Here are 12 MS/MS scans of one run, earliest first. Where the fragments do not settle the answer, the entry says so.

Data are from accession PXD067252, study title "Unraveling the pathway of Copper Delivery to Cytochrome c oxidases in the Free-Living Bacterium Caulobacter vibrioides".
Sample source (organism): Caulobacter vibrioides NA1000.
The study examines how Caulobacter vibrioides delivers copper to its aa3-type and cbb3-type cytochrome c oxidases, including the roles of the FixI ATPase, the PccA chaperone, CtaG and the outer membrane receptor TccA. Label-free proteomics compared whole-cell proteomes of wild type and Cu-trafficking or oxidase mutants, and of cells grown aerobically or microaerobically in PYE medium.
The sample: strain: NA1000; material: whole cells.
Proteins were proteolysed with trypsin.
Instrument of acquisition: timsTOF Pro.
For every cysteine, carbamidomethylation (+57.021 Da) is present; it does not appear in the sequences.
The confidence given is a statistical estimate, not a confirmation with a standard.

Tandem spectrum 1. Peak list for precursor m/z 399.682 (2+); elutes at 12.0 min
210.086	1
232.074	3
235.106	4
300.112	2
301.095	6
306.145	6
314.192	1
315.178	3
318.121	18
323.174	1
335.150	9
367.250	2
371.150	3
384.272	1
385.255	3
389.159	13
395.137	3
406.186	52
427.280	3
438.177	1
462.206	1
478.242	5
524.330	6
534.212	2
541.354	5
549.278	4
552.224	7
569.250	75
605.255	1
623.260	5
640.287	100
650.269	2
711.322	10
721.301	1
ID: SAAYACR - 0.99
Residues whose order the peaks leave open: C6-R7
Identified fragments: 335.150 y2+; 406.186 y3+; 569.250 y4+; 640.287 y5+; 711.322 y6+; 318.121 y2-NH3+; 389.159 y3-NH3+; 552.224 y4-NH3+; 623.260 y5-NH3+; 232.074 AC internal; 235.106 AY internal; 306.145 AAY internal; 395.137 YAC internal

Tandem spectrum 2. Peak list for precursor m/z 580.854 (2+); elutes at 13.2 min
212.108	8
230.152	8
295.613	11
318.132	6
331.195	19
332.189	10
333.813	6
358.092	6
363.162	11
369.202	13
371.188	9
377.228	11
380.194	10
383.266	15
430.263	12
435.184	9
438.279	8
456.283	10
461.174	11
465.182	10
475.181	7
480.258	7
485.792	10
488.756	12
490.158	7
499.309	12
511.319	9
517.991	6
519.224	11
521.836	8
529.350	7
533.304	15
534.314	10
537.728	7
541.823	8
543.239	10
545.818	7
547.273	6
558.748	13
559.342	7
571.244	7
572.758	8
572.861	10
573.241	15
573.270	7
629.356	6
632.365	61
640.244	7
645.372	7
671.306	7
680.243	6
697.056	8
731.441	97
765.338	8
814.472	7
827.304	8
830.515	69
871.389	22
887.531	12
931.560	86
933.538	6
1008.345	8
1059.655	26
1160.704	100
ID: TKTVVVETKR - 0.99
Residues whose order the peaks leave open: E7-R10
Identified fragments: 533.304 y4+; 632.365 y5+; 731.441 y6+; 830.515 y7+; 931.560 y8+; 1059.655 y9+; 230.152 b2+; 331.195 b3+; 430.263 b4+; 511.319 b5-H2O+; 1160.704 p+

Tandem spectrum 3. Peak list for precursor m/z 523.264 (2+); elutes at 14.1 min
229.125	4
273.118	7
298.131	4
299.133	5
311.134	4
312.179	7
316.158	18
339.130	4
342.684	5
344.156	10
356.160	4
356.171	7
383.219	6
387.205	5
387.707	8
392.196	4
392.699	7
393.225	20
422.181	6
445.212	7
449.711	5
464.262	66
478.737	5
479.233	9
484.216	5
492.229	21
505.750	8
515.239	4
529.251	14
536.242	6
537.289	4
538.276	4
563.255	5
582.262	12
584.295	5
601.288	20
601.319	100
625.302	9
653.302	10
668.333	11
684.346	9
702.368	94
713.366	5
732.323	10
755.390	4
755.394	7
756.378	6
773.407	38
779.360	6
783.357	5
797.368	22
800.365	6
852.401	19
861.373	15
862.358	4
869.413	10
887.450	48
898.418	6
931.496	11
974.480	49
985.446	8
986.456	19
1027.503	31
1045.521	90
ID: ASNATHAFAR - 0.99
Residues whose order the peaks leave open: A9-R10
Identified fragments: 393.225 y3+; 464.262 y4+; 601.319 y5+; 702.368 y6+; 773.407 y7+; 387.205 y7++; 887.450 y8+; 974.480 y9+; 273.118 b3+; 344.156 b4+; 582.262 b6+; 653.302 b7+; 800.365 b8+; 229.125 y2-NH3+; 584.295 y5-NH3+; 342.684 y6-H2O++; 755.394 y7-H2O+; 756.378 y7-NH3+; 478.737 y9-H2O++; 479.233 y9-NH3++; 625.302 a7+; 1045.521 p+; 356.171 HAF internal

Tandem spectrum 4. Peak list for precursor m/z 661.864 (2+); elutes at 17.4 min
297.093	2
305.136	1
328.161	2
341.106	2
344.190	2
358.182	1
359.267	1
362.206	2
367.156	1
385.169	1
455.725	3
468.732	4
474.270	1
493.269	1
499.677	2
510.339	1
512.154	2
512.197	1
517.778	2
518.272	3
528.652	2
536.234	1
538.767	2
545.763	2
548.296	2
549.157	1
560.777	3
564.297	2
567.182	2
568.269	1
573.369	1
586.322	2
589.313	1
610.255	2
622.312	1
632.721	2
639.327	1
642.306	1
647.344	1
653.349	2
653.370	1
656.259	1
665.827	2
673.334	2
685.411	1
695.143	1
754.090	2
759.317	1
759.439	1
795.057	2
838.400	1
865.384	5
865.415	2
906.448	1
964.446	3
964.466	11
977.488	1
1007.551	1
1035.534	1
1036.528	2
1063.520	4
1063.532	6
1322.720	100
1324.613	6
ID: ARHGAAGEDVVLK - 0.90
Residues whose order the peaks leave open: A1-R2, H3-A5, G7-E8, L12-K13
Identified fragments: 359.267 y3+; 573.369 y5+; 759.439 y7+; 548.296 y11++; 493.269 b5+; 564.297 b6+; 865.384 b9+; 964.466 b10+; 1063.532 b11+; 1035.534 a11+; 653.349 p-NH3++; 1322.720 p+

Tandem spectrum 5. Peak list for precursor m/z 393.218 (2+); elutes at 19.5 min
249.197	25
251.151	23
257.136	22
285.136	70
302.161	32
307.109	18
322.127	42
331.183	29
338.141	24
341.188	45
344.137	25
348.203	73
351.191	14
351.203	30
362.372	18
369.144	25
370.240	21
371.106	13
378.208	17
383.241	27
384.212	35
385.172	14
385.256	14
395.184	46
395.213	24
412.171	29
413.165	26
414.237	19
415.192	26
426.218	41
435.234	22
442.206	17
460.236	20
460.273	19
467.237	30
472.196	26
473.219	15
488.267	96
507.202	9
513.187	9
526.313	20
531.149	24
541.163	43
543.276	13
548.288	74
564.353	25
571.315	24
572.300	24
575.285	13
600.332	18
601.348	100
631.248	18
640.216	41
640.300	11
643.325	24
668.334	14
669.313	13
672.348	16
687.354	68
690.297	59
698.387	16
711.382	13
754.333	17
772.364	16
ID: SPLHFKG - 0.98
Residues whose order the peaks leave open: F5-G7
Identified fragments: 351.203 y3+; 488.267 y4+; 601.348 y5+; 698.387 y6+; 435.234 b4+; 341.188 y6-NH3++; 384.212 p-H2O++

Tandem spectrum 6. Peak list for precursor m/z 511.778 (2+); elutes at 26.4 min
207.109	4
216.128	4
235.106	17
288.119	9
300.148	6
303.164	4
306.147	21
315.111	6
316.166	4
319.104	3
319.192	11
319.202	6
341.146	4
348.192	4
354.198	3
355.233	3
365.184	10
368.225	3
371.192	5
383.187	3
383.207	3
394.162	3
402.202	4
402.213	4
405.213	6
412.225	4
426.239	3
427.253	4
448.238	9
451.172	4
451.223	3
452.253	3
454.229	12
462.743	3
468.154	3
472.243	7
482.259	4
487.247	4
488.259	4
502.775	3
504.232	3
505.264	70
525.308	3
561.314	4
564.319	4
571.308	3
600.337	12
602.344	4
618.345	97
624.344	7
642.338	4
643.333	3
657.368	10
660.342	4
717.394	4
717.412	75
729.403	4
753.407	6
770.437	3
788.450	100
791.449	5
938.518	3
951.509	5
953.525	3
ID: AYAVLGETAK - 0.99
Residues whose order the peaks leave open: T8-K10
Identified fragments: 319.202 y3+; 448.238 y4+; 505.264 y5+; 618.345 y6+; 717.412 y7+; 788.450 y8+; 951.509 y9+; 235.106 b2+; 306.147 b3+; 405.213 b4+; 487.247 y5-H2O+; 600.337 y6-H2O+; 770.437 y8-H2O+; 207.109 a2+; 502.775 p-H2O++; 288.119 GET internal

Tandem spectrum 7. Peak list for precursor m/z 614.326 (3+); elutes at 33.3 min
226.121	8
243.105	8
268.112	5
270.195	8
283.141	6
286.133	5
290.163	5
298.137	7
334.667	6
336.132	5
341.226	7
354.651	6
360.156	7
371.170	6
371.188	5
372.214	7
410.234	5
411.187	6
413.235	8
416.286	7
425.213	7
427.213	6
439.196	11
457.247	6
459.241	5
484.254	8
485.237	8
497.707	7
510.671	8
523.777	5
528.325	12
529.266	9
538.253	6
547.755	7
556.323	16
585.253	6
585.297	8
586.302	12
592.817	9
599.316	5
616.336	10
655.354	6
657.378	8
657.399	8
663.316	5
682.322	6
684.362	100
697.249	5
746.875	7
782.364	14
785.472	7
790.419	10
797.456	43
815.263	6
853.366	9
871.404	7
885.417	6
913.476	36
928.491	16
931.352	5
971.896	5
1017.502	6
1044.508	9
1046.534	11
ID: RLSQAELDMIVTAHEK - 0.90
Residues whose order the peaks leave open: R1-L2, S3-A5, E6-D8, A13-K16
Identified fragments: 484.254 y4+; 585.297 y5+; 684.362 y6+; 797.456 y7+; 928.491 y8+; 270.195 b2+; 556.323 b5+; 913.476 b8+; 457.247 b8++; 1044.508 b9+; 334.667 b6-NH3++; 528.325 a5+; 439.196 TAHE internal

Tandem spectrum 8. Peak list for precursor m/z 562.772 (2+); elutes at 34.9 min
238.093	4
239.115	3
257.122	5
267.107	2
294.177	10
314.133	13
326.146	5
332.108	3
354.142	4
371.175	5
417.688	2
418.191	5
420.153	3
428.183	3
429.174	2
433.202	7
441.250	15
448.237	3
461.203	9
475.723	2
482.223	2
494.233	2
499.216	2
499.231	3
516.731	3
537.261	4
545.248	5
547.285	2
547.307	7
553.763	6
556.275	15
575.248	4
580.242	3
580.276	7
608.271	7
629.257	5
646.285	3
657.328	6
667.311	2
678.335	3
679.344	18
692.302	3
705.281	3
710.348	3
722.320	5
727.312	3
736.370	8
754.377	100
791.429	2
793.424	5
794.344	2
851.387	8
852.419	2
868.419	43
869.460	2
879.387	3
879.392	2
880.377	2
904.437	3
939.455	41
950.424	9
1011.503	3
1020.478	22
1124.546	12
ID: NAANPTDFFK - 0.99
Residues whose order the peaks leave open: N1-A2, F9-K10
Identified fragments: 294.177 y2+; 441.250 y3+; 556.275 y4+; 657.328 y5+; 754.377 y6+; 868.419 y7+; 939.455 y8+; 257.122 b3+; 736.370 y6-H2O+; 851.387 y7-NH3+; 239.115 b3-H2O+; 354.142 b4-NH3+; 553.763 p-H2O++; 314.133 PTD internal; 461.203 PTDF internal; 608.271 PTDFF internal

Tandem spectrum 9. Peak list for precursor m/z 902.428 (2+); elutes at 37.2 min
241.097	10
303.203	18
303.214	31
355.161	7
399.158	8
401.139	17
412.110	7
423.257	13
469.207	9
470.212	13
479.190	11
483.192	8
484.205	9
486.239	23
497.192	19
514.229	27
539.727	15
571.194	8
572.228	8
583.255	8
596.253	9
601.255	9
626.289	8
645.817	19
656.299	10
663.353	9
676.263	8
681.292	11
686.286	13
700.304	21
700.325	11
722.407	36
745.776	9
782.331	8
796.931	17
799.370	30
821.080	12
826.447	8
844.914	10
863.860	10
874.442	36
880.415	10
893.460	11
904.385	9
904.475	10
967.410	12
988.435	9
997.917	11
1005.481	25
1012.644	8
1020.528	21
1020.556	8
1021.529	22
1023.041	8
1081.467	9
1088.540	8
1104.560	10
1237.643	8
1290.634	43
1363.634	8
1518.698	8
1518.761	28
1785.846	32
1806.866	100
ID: GGGDNIWVMNLDGGDKR - 0.90
Residues whose order the peaks leave open: G1-N5, N10-D15, K16-R17
Identified fragments: 303.214 y2+; 874.442 y8+; 1005.481 y9+; 1104.560 y10+; 1290.634 y11+; 645.817 y11++; 401.139 b5+; 514.229 b6+; 700.304 b7+; 799.370 b8+; 988.435 y9-NH3+; 497.192 b6-NH3+

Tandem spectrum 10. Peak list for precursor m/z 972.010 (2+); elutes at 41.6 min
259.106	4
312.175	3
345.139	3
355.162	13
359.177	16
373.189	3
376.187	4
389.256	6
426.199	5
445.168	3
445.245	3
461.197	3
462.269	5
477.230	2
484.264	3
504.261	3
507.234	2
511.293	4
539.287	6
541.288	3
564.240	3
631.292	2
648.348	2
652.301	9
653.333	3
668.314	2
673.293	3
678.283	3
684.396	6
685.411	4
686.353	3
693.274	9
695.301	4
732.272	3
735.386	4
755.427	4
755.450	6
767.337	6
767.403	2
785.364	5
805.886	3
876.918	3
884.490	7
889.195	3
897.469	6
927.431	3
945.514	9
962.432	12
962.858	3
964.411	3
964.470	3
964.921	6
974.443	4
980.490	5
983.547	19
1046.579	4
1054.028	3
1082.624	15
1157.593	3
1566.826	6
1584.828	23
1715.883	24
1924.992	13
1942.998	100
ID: QVMPEQAITPISWTVSR - 0.90
Residues whose order the peaks leave open: Q1-V2, P4-I8, P10-I11, T14-R17
Identified fragments: 462.269 y4+; 648.348 y5+; 735.386 y6+; 945.514 y8+; 1046.579 y9+; 1584.828 y14+; 1715.883 y15+; 359.177 b3+; 445.245 y4-NH3+; 1566.826 y14-H2O+; 767.337 b7-NH3+; 980.490 b9-H2O+; 355.162 PEQ internal; 426.199 PEQA internal; 539.287 PEQAI internal

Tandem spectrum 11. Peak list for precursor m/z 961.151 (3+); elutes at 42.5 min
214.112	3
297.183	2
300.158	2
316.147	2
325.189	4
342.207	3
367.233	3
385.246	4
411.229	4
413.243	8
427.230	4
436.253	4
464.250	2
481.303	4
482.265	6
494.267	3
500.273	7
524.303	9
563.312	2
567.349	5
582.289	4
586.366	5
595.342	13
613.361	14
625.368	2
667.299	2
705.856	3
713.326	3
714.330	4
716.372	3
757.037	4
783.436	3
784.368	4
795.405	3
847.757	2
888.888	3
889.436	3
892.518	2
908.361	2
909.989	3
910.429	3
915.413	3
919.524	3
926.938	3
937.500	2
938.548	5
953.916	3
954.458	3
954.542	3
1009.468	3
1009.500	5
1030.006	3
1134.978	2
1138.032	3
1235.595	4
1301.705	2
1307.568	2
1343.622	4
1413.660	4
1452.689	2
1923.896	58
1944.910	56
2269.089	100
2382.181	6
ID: DLLASLPNIPAPEVPAGEDEHGNLEQR - 0.60
Identified fragments: 716.372 y6+; 1944.910 y18+; 2269.089 y21+; 2382.181 y22+; 342.207 b3+; 413.243 b4+; 500.273 b5+; 613.361 b6+; 482.265 b5-H2O+; 595.342 b6-H2O+; 919.524 b9-H2O+; 385.246 a4+; 325.189 LPN internal; 494.267 PAPEV internal

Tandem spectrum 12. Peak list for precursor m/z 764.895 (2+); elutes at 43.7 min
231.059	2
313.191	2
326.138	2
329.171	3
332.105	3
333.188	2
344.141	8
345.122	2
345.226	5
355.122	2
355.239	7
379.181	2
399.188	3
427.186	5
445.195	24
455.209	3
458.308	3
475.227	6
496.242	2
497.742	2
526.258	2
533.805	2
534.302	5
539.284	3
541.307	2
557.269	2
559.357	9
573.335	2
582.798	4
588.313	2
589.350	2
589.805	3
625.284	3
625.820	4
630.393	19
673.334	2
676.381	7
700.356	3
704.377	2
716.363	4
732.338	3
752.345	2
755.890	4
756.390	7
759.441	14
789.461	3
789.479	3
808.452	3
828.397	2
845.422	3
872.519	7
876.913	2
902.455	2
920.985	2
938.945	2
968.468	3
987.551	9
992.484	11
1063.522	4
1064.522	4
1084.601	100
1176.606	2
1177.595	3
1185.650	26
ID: DDLTPDLEATLGLR - 0.99
Residues whose order the peaks leave open: G12-R14
Identified fragments: 345.226 y3+; 458.308 y4+; 559.357 y5+; 630.393 y6+; 759.441 y7+; 872.519 y8+; 987.551 y9+; 1084.601 y10+; 1185.650 y11+; 231.059 b2+; 344.141 b3+; 445.195 b4+; 533.805 y10-H2O++; 326.138 b3-H2O+; 427.186 b4-H2O+; 752.345 b7-H2O+; 755.890 p-H2O++; 756.390 p-NH3++